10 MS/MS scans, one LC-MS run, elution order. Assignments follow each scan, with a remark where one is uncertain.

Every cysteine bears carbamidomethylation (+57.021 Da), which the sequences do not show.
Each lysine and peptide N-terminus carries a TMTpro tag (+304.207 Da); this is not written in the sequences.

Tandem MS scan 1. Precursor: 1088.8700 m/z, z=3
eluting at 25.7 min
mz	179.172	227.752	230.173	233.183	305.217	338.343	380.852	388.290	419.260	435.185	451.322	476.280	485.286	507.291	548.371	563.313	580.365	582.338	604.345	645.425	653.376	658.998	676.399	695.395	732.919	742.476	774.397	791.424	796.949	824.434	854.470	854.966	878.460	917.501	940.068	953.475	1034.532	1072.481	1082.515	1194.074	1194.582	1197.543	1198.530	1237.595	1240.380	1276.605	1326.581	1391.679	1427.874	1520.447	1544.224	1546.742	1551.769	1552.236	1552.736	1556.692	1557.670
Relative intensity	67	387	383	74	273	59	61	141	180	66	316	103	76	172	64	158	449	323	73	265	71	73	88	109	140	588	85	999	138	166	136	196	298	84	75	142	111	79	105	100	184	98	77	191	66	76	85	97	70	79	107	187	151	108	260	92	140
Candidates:
1. NGSLDSPGKQDTEEDEEEDEK picked at isotope +1 - firm
Modifications: only the fixed ones | Matched intensity: 46% | Bonds covered: 17 of 20 | From protein: Nuclear migration protein nudC (NUDC, Q9Y266) | Protein positions: 134-154
Annotated peaks:
y1 +K 451.32
y2 +E 580.37
y3 +D 695.40
y4 +E 824.43
y5 +E 953.48
y6 +E 1082.52
y7 +D 1197.54
y8 +E 1326.58
y10 +TE 1556.69
b1 +N 419.26
b2 +G 476.28
b3 +S 563.31
b4 +L 676.40
b5 +D 791.42
b6 +S 878.46
b9++ +PGK 732.92
b10++ +Q 796.95
b11++ +D 854.47
b5-NH3 774.40
b18-NH3++ 1276.61
intact tag 305.22
b11++ M+1 854.97

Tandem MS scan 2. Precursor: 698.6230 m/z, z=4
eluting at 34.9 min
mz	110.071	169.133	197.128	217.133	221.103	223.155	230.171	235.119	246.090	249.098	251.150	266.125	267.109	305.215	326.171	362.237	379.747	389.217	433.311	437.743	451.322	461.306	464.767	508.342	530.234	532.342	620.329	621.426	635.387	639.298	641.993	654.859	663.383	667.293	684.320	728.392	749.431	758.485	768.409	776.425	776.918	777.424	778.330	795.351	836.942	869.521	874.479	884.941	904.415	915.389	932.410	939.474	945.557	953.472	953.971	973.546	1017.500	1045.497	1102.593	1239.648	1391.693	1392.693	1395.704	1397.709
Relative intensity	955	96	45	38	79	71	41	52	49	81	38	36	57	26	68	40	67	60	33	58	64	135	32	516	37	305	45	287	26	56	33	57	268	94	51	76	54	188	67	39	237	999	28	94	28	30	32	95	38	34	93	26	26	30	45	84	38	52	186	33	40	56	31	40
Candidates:
1. GVAMNPVEHPFGGGNHQHIGK - firm
Modifications: only the fixed ones | Matched intensity: 84% | Bonds covered: 17 of 20 | From protein: Large ribosomal subunit protein uL2 (RPL8, P62917) | Protein positions: 201-221
Annotated peaks:
y1 +K 451.32
y2 +G 508.34
y3 +I 621.43
y4 +H 758.49
y4++ 379.75
y10++ 654.86
y11++ +F 728.39
y12++ +P 776.92
b1 +G 362.24
b2 +V 461.31
b3 +A 532.34
b4 +M 663.38
b5 +N 777.42
b6 +P 874.48
b7 +V 973.55
b8 +E 1102.59
b9 +H 1239.65
b9++ 620.33
b15++ 884.94
b16++ +H 953.47
b17++ +Q 1017.50
y5-NH3 869.52
y12-NH3++ 768.41
y13-NH3++ 836.94
a2 433.31
a4 635.39
a5 749.43
a7 945.56
PV-CO internal 169.13
PV internal 197.13
HI-CO internal 223.16
HP internal 235.12
MN internal 246.09
EH-H2O internal 249.10
HI internal 251.15
HQ internal 266.13
EH internal 267.11
PVE internal 326.17
PFGGGN internal 530.23
imm. H 110.07
intact tag 305.22
b16++ M+1 953.97

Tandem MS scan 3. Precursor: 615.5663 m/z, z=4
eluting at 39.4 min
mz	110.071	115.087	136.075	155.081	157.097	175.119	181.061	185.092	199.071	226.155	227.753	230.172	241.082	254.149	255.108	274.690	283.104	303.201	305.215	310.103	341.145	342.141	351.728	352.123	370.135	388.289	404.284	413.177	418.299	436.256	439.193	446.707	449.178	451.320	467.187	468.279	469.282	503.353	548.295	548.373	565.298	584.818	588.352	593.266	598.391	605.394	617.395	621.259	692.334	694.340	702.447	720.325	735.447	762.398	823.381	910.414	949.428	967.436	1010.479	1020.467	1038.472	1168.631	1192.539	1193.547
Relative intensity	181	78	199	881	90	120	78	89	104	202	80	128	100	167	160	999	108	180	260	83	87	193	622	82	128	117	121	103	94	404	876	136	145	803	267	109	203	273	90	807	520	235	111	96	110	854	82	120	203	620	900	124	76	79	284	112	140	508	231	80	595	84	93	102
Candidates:
1. MEEESGAPGVPSGN(-nh3)GAPGPK - fair
Annotated peaks:
y1 +K 451.32
y2 +P 548.37
y2++ 274.69
y3 +G 605.39
y3++ 303.20
y4 +P 702.45
y4++ 351.73
y10 1168.63
y10++ 584.82
b1 +M 436.26
b2 +E 565.30
b3 +E 694.34
b4 +E 823.38
b5 +S 910.41
b6 +G 967.44
b7 +A 1038.47
b9 +PG 1192.54
b6-H2O 949.43
b7-H2O 1020.47
a7 1010.48
PG internal 155.08
GV internal 157.10
PS internal 185.09
PGV internal 254.15
GN(-nh3)GA internal 283.10
PSGN(-nh3)GA internal 467.19
intact tag 305.22
b9 M+1 1193.55

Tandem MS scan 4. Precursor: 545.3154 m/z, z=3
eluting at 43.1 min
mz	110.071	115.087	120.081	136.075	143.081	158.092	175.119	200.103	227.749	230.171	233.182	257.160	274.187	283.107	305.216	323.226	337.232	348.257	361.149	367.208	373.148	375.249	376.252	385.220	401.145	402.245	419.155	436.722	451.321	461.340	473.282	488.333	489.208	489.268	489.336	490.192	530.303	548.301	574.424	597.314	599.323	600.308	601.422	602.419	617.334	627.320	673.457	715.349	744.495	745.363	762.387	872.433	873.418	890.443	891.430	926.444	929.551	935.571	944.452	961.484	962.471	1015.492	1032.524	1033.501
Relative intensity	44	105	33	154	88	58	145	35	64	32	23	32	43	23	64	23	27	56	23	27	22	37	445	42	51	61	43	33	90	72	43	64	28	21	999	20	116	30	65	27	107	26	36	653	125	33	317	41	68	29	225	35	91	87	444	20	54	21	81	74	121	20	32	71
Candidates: none found

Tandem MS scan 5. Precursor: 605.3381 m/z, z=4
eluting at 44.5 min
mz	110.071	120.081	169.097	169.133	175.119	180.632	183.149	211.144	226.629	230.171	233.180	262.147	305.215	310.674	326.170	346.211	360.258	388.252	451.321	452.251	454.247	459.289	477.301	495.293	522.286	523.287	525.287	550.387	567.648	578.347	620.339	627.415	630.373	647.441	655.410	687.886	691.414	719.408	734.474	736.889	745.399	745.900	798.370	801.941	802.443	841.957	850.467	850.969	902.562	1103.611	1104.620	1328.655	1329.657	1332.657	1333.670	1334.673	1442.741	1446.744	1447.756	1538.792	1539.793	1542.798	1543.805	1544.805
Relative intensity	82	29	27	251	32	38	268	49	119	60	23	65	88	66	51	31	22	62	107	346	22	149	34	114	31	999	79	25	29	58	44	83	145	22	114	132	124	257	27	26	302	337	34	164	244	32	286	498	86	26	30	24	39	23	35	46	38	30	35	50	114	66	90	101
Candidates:
1. M(ox)APVPLDDSNRPASLT(-h2o)K - fair
2. M(ox)APVPLDDSNRPAS(-h2o)LTK - speculative
From protein: Bcl-2-associated transcription factor 1 (BCLAF1, Q9NYF8) | Protein positions: 551-567
Annotated peaks for the first candidate:
y1 +K 451.32
y3 +LT(-h2o) 647.44
y4 +S 734.47
y6 +PA 902.56
y9++ +SNR 630.37
y10++ +D 687.89
y11++ +D 745.40
y12++ +L 801.94
y13++ +P 850.47
b1 +M(ox) 452.25
b2 +A 523.29
b3 +P 620.34
b4 +V 719.41
y8-NH3++ 578.35
y11-NH3++ 736.89
y13-NH3++ 841.96
b2-CH4SO 459.29
b4-CH4SO 655.41
a2 495.29
a4 691.41
AP internal 169.10
PL-CO internal 183.15
PL internal 211.14
PLD internal 326.17
intact tag 305.22
y11++ M+1 745.90
y12++ M+1 802.44
y13++ M+1 850.97

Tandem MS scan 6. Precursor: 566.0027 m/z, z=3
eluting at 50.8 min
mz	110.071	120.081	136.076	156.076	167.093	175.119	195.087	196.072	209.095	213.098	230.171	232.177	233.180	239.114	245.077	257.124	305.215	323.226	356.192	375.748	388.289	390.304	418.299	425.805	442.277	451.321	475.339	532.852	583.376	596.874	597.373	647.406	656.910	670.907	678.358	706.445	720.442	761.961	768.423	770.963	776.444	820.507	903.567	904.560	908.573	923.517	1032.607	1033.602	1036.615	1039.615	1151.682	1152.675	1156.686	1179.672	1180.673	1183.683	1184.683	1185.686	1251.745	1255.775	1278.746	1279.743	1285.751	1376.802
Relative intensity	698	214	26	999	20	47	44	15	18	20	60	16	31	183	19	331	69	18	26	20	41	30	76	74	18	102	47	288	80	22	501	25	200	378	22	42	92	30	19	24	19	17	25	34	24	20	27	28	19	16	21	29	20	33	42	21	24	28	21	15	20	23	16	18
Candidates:
1. IKVDEFVTH - firm
Modifications: only the fixed ones | Matched intensity: 74% | Bonds covered: 8 of 8 | From protein: Alcohol dehydrogenase class-3 (ADH5, P11766) | Protein positions: 340-348
Annotated peaks:
y1 +H 156.08
y2 +T 257.12
y3 +V 356.19
b1 +I 418.30
b2++ +K 425.81
b3++ +V 475.34
b4++ +D 532.85
b5++ +E 597.37
b6++ +F 670.91
b7++ +V 720.44
b8++ +T 770.96
y2-H2O 239.11
b8-H2O++ 761.96
a1 390.30
DE internal 245.08
KVD internal 647.41
KVDE internal 776.44
imm. H 110.07
imm. F 120.08
intact tag 305.22

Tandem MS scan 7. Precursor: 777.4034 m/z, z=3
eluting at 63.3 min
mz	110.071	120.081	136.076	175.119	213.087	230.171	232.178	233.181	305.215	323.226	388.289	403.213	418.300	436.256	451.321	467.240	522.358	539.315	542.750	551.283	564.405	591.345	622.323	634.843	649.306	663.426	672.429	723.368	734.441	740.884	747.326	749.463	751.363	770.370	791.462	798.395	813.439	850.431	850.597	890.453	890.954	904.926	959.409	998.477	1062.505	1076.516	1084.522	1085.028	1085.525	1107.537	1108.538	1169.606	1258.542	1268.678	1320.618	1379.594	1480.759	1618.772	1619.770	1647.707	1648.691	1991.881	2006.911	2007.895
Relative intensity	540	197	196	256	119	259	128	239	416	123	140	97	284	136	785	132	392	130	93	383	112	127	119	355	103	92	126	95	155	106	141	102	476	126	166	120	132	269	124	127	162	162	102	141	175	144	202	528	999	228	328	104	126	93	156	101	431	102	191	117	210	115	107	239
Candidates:
1. MDAEVPDVNIEGPDAK, carrying a sodium ion in place of a proton (+21.982 Da) at an undetermined site - good
From protein: Neuroblast differentiation-associated protein AHNAK (AHNAK, Q09666) | Protein positions: 1418-1433
Annotated peaks:
y1 +K 451.32
y2 +A 522.36
y4 +PD 734.44
y5 +G 791.46
y8 +NIE(na) 1169.61
y9 +V 1268.68
y9++ 634.84
y11 +PD 1480.76
y11++ 740.88
y14++ +AEV 890.45
b1 +M 436.26
b2 +D 551.28
b3 +A 622.32
b4 +E 751.36
b5 +V 850.43
b7 +PD 1062.51
a4 723.37
intact tag 305.22
y14++ M+1 890.95

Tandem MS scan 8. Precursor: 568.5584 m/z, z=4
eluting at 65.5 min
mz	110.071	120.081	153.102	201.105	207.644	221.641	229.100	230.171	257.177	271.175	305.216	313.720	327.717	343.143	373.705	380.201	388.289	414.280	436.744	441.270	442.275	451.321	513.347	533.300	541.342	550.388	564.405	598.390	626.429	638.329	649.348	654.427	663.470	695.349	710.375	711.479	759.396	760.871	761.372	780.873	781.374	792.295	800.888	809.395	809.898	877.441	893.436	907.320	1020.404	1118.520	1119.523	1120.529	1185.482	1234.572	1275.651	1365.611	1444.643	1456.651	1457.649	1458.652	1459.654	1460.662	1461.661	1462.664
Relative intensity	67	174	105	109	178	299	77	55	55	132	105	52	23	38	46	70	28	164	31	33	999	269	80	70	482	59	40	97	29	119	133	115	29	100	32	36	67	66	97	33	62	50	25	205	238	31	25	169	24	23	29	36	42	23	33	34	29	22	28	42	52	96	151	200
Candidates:
1. HVIPMNPNTDDLFK + a sodium ion in place of a proton (+21.982 Da) (site open) - good
From protein: Plastin-3 (PLS3, P13797) | Protein positions: 145-158
Annotated peaks:
y1 +K 451.32
y2 +F 598.39
y3 +L 711.48
y8 1275.65
y8++ 638.33
y9++ +N 695.35
y10++ +M 760.87
y11++ +P 809.40
b1 +H 442.28
b1++ 221.64
b2 +V 541.34
b2++ 271.18
b3 +I 654.43
b3++ 327.72
b11++ 780.87
y11-NH3++ 800.89
a1 414.28
a2 513.35
a3 626.43
PM-CO internal 201.11
PM internal 229.10
PMN internal 343.14
imm. H 110.07
imm. F 120.08
intact tag 305.22
y10++ M+1 761.37
y11++ M+1 809.90

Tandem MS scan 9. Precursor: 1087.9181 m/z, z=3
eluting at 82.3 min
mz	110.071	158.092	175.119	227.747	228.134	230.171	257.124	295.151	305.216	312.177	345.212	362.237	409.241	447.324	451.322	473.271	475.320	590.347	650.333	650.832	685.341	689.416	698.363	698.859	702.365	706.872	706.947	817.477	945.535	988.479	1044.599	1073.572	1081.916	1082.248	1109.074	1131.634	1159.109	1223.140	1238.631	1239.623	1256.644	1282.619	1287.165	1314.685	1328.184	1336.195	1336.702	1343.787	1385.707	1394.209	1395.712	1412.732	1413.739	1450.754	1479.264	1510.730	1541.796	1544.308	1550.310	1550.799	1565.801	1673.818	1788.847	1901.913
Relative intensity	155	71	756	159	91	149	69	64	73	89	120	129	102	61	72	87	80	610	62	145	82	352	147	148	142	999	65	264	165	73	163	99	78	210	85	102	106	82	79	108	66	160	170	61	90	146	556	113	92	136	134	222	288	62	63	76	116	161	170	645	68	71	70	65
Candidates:
1. GIDVQQVSLVIN(deam)YDLPTNRENYIHR - tentative
2. GIDVQQVSLVINYDLPTNRENYIHR picked at isotope +1 - tentative
Annotated peaks for the first candidate:
y1 +R 175.12
y2 +H 312.18
y5 +NYI 702.37
y10++ 650.33
y11 +L 1412.73
y11++ 706.87
y19++ 1159.11
y20++ +Q 1223.14
y21++ +Q 1287.17
y22++ +V 1336.70
y23++ +D 1394.21
y24++ +I 1450.75
b1 +G 362.24
b2 +I 475.32
b3 +D 590.35
b4 +V 689.42
b5 +Q 817.48
b6 +Q 945.54
b7 +V 1044.60
b8 +S 1131.63
b10 +LV 1343.79
b24++ 1544.31
y1-NH3 158.09
y2-NH3 295.15
y5-NH3 685.34
y10-NH3 1282.62
y11-NH3 1395.71
y11-NH3++ 698.36
y12-NH3 1510.73
y13-NH3 1673.82
y14-NH3 1788.85
y15-NH3 1901.91
y22-NH3++ 1328.18
y23-NH3++ 1385.71
a2 447.32
p-H2O+++ 1081.92
p-NH3+++ 1082.25
VQ internal 228.13
QQ internal 257.12
imm. H 110.07
intact tag 305.22
y11-NH3++ M+1 698.86
y11 M+1 1413.74

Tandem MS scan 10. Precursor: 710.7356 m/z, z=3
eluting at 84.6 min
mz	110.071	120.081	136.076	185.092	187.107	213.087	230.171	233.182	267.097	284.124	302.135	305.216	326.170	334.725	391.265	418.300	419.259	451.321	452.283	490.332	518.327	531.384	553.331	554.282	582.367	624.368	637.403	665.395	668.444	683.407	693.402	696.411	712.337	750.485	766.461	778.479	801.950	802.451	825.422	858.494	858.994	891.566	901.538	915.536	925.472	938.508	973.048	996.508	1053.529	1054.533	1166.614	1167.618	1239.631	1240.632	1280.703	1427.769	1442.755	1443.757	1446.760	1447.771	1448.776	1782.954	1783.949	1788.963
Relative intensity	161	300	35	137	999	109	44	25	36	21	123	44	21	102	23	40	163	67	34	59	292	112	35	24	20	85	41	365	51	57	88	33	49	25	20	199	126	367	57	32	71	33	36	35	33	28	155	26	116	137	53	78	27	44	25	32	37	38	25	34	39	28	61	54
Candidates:
1. NVFIIGATNRPDIIDPA - firm
Modifications: only the fixed ones | Matched intensity: 55% | Bonds covered: 9 of 16 | From protein: Transitional endoplasmic reticulum ATPase (VCP, P55072) | Protein positions: 616-632
Annotated peaks:
y2 +PA 187.11
y3 +D 302.14
y12 1239.63
b1 +N 419.26
b2 +V 518.33
b3 +F 665.40
b4 +I 778.48
b5 +I 891.57
b12++ 801.95
b13++ +I 858.49
y3-H2O 284.12
y14-NH3 1448.78
a1 391.27
a2 490.33
a3 637.40
a4 750.49
PD-CO internal 185.09
PD internal 213.09
PDI internal 326.17
PDIID internal 554.28
imm. F 120.08
intact tag 305.22

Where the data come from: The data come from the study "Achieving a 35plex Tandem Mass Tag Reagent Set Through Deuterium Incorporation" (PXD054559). Sample source (organism): Homo sapiens. Cleaved with trypsin. Fragmentation used: HCD.